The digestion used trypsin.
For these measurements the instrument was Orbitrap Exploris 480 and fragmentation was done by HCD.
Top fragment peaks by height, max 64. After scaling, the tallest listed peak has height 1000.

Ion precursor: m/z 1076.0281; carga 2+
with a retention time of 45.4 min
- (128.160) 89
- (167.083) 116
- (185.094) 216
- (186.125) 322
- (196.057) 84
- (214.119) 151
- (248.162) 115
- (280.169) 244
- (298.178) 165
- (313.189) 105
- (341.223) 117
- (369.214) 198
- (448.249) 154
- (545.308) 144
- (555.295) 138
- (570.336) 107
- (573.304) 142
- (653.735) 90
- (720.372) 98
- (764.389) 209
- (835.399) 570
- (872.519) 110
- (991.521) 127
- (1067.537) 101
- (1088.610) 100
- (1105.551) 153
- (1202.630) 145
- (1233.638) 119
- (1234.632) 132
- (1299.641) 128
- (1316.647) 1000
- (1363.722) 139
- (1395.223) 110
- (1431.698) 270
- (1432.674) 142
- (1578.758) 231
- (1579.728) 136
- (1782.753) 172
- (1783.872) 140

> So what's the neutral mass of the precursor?
2150.042 Da, which is the difference m/z − 1.00728 multiplied by 2.

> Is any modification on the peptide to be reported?
No.

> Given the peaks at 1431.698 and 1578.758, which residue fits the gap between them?
The two peaks differ by 147.060; this matches phenylalanine (F), residue mass 147.068.

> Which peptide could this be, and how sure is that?
PSIAGFFDPNNGGLSQTAETK
Confidence: confident, 99%

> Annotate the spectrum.
167.083 is b2-H2O | 185.094 is b2 | 248.162 is y2 | 280.169 is b3-H2O | 298.178 is b3 | 341.223 is a4 | 369.214 is b4 | 448.249 is y4 | 545.308 is a6 | 555.295 is b6-H2O | 573.304 is b6 | 720.372 is b7 | 764.389 is y7 | 835.399 is b8 | 991.521 is y10 | 1105.551 is y11 | 1299.641 is y13-NH3 | 1316.647 is y13 | 1431.698 is y14 | 1578.758 is y15

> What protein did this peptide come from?
Uncharacterized protein (DEACI_0266, A0A8S0X2Z7), residues 131 to 151.

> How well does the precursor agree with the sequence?
By calculation the m/z is 1076.0213, which means an error of +6.3 ppm.

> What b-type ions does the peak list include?
b2, b3, b4, b6, b7 and b8.